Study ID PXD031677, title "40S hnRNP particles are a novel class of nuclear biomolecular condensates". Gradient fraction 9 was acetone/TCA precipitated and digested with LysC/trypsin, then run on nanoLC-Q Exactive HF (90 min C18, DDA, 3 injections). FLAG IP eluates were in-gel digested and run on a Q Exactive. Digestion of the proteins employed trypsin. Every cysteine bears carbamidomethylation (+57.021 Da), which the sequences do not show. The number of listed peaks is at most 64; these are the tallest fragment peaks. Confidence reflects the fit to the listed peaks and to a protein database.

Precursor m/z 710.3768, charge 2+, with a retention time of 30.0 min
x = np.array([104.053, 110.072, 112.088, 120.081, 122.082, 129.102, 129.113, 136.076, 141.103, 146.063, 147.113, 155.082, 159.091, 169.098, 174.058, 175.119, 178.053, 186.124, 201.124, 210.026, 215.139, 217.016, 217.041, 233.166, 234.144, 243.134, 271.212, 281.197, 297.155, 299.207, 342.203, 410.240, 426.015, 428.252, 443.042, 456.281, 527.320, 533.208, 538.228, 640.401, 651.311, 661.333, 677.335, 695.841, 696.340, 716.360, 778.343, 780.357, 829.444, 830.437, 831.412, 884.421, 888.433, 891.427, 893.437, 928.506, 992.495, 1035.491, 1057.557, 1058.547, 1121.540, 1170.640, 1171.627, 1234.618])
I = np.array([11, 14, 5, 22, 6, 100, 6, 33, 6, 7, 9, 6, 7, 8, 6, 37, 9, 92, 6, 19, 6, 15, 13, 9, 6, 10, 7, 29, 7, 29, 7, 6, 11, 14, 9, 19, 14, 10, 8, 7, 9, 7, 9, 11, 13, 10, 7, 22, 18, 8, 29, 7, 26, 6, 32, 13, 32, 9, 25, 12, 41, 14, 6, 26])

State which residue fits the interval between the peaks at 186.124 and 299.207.
For a gap of 113.083, the match is leucine or isoleucine (L/I), with residue mass 113.084.

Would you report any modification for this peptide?
Yes, list oxidation on M9.

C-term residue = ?
Residue: arginine (R).

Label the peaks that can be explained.
104.053 -> Imm-M, 112.088 -> Imm-R-17, 129.113 -> Imm-R, 169.098 -> b2-17, 175.119 -> y1, 186.124 -> b2, 215.139 -> int(IE-28), 243.134 -> int(IE), 271.212 -> a3, 281.197 -> b3-18, 299.207 -> b3, 342.203 -> int(IEV), 410.240 -> b4-18, 428.252 -> b4, 527.320 -> b5, 538.228 -> y4, 640.401 -> b6, 651.311 -> y5, 716.360 -> y6-64, 780.357 -> y6, 829.444 -> y7-64, 893.437 -> y7, 928.506 -> y8-64, 992.495 -> y8, 1057.557 -> y9-64, 1121.540 -> y9, 1170.640 -> y10-64, 1234.618 -> y10

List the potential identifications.
GKIEVIEIM[Oxidation]TDR 0.99

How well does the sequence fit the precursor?
Theory gives m/z 710.3792; the error is then -3.4 ppm.

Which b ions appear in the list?
b2, b3, b4, b5 and b6.

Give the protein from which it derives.
Heterogeneous nuclear ribonucleoprotein A1 (HNRNPA1, P09651), residues 129 to 140 (other genes whose proteins hold it: 2).